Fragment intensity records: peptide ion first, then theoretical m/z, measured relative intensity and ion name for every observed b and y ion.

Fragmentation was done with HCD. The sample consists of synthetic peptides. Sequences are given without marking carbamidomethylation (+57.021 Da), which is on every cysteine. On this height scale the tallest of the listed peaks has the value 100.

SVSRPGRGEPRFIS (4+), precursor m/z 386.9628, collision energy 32
453.58=100% [y12+++] 486.60=30% [y13+++] 558.30=25% [y10++] 424.57=11% [y11+++] 619.36=11% [y5]
106.05=10% [y1] 393.88=9% [b11+++] 480.60=5% [b13+++] 187.11=4% [b2] 442.91=2% [b12+++]
463.74=2% [b9++] 805.42=2% [y7] 399.22=1% [b8++] 372.54=1% [y10+++] 509.78=1% [y9++]

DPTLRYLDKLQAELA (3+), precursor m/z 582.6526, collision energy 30
772.41=100% [b13++] 203.14=89% [y2] 859.47=41% [b7] 974.49=40% [b8] 707.89=30% [b12++]
213.09=26% [b2] 767.44=22% [y13++] 672.37=22% [b11++] 828.95=21% [b14++] 746.38=18% [b6]
314.13=16% [b3] 1102.59=15% [b9] 815.96=12% [y14++] 430.24=9% [b7++]

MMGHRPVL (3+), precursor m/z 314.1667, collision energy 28
678.40=100% [y6] 132.10=78% [y1] 311.20=65% [y5++] 339.71=62% [y6++] 484.32=50% [y4]
405.23=27% [y7++] 621.38=21% [y5] 328.22=12% [y3]

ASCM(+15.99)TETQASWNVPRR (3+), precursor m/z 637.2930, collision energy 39
607.82=100% [y10++] 722.87=97% [y12++] 175.12=70% [y1] 672.34=65% [y11++] 428.27=32% [y3]
493.27=32% [y8++] 557.30=29% [y9++] 159.08=18% [b2] 457.75=18% [y7++] 641.38=11% [y5]
985.53=11% [y8] 796.39=10% [y13++] 914.50=10% [y7] 414.24=9% [y6++] 319.11=9% [b3]
827.46=6% [y6] 527.34=6% [y4] 214.64=4% [y3++] 1113.59=3% [y9] 264.17=2% [y4++]
1214.64=2% [y10] 876.40=2% [y14++]

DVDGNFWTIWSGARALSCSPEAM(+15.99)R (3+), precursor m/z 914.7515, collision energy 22
1048.47=100% [b9] 847.89=82% [y15++] 954.96=79% [y17++] 1048.00=60% [y18++] 1121.53=43% [y19++]
1264.58=42% [y22++] 904.43=35% [y16++] 754.85=27% [y14++] 648.26=22% [b6] 711.33=21% [y13++]
501.19=14% [b5] 215.10=13% [b2] 330.13=10% [b3] 175.12=9% [y1]

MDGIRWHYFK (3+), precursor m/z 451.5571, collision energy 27
611.31=100% [y9++] 553.80=55% [y8++] 294.18=12% [y2] 147.11=8% [y1] 247.07=7% [b2]
457.24=6% [y3] 594.30=2% [y4] 530.25=2% [b8++] 468.75=2% [y6++] 525.29=2% [y7++]
448.71=2% [b7++] 896.42=1% [b7] 297.66=1% [y4++]

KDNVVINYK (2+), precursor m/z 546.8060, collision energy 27
964.51=100% [y8] 636.37=51% [y5] 849.48=42% [y7] 537.30=35% [y4] 424.22=34% [y3]
147.11=25% [y1] 310.18=23% [y2] 783.44=23% [b7] 556.31=21% [b5] 946.50=21% [b8]
669.39=18% [b6] 244.13=16% [b2] 457.24=14% [b4] 735.44=12% [y6] 358.17=5% [b3]

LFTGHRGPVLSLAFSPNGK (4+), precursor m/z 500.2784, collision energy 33
415.23=100% [y4] 583.33=77% [b11++] 502.26=67% [y5] 649.33=46% [y6] 483.27=41% [b9++]
539.81=34% [b10++] 675.39=23% [b13++] 720.37=20% [y7] 261.16=19% [b2] 639.87=18% [b12++]
318.18=16% [y3] 204.13=15% [y2] 208.12=15% [y4++] 147.11=14% [y1] 251.63=8% [y5++]
527.29=6% [y15+++] 769.41=5% [b7] 1165.65=4% [b11] 965.53=3% [b9] 433.74=3% [b8++]
712.39=3% [b6] 385.21=2% [b7++] 325.17=2% [y6++]

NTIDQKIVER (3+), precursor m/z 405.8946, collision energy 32
403.23=100% [y3] 516.31=99% [y4] 444.25=45% [y7++] 175.12=44% [y1] 644.41=40% [y5]
304.16=30% [y2] 887.49=27% [y7] 386.74=16% [y6++] 216.10=13% [b2] 500.79=12% [y8++]
772.47=12% [y6] 322.71=11% [y5++] 551.32=5% [y9++] 202.12=2% [y3++]

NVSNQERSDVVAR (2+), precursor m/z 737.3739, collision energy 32
444.29=100% [y4] 1030.45=97% [b9] 175.12=58% [y1] 1299.63=34% [b12] 214.12=23% [b2]
1228.59=17% [b11] 630.82=16% [y11++] 646.35=15% [y6] 401.73=14% [y7++] 1129.52=14% [b10]
345.22=12% [y3] 515.73=11% [b9++] 828.40=9% [b7] 565.27=7% [b10++] 680.35=7% [y12++]
246.16=5% [y2] 559.32=4% [y5] 301.15=3% [b3] 466.25=3% [y8++]